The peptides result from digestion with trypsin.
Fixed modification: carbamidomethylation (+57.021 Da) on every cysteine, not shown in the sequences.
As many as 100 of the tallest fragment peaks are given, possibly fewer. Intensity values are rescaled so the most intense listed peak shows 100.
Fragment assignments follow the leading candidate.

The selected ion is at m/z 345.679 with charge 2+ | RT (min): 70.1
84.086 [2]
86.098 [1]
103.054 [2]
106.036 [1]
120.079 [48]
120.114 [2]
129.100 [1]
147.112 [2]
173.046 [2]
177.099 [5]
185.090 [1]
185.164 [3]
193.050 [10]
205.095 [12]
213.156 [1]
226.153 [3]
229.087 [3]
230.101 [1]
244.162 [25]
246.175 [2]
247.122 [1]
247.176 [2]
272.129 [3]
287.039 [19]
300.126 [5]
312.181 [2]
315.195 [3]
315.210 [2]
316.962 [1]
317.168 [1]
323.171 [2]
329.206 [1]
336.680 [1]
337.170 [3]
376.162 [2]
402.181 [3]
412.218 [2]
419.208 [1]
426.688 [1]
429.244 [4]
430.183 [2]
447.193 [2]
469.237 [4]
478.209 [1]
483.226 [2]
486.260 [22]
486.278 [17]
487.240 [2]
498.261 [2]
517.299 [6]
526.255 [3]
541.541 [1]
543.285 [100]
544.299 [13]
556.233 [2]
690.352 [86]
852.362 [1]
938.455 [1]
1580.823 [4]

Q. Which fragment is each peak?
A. y(1) 147.112, y(2) 244.162, y(3) 315.195, y(4) 429.244, y(5) 486.260, y(6) 543.285, b(2) 205.095, b(4) 376.162, b(5) 447.193, y(1)-H2O 129.100, y(2)-H2O 226.153, y(4)-NH3 412.218, y(5)-NH3 469.237, y(6)-NH3 526.255, a(2) 177.099, parent-H2O²⁺ 336.680, parent-NH3²⁺ 337.170, parent 690.352, int(GGNA) 300.126, immonium F 120.079

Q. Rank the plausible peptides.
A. FGGNAPK 0.99

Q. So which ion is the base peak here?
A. The peak at m/z 543.285 is the ion y(6), which here means the last 6 residues (GGNAPK), charge 1+.

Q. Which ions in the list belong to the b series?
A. b2, b4 and b5.

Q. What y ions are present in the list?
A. y1, y2, y3, y4, y5 and y6.

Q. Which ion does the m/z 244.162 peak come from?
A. The peak at m/z 244.162 belongs to y(2), i.e. the last 2 residues (PK), charge 1+.